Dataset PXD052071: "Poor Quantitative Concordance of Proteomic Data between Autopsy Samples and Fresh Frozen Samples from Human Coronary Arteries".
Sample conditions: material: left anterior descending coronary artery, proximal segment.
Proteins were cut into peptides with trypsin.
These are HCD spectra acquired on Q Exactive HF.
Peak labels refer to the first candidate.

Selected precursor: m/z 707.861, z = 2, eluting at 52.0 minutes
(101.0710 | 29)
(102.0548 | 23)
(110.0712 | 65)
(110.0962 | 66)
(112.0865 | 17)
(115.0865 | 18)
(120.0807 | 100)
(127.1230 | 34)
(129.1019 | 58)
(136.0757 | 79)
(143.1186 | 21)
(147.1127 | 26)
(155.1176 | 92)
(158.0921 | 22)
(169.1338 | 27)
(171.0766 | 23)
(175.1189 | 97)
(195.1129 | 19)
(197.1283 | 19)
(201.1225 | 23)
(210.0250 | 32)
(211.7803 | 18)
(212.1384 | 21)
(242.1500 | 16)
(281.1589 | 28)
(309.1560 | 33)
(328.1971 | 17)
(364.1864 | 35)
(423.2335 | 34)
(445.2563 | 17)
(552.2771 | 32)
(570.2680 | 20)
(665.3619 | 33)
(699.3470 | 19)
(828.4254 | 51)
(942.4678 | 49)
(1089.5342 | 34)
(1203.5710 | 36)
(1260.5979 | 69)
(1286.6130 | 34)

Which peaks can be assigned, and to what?
102.0548: immonium E, 112.0865: immonium R-NH3, 120.0807: immonium F, 127.1230: a1, 136.0757: immonium Y, 155.1176: b1, 158.0921: y1-NH3, 175.1189: y1, 195.1129: b2-NH3, 212.1384: b2, 309.1560: b3-NH3, 423.2335: y3, 552.2771: y4, 570.2680: b5-NH3, 665.3619: y5, 699.3470: prec-NH3(2+), 828.4254: y6, 942.4678: y7, 1089.5342: y8, 1203.5710: y9, 1260.5979: y10

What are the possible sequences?
[Delta:H(2)C(2)]-KGNFNYIEFTR
Match confidence: 90%

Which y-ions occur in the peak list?
y1, y3, y4, y5, y6, y7, y8, y9 and y10.

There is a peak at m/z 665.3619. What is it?
Peak m/z 665.3619 -> y5: the last 5 residues (IEFTR), charge 1+.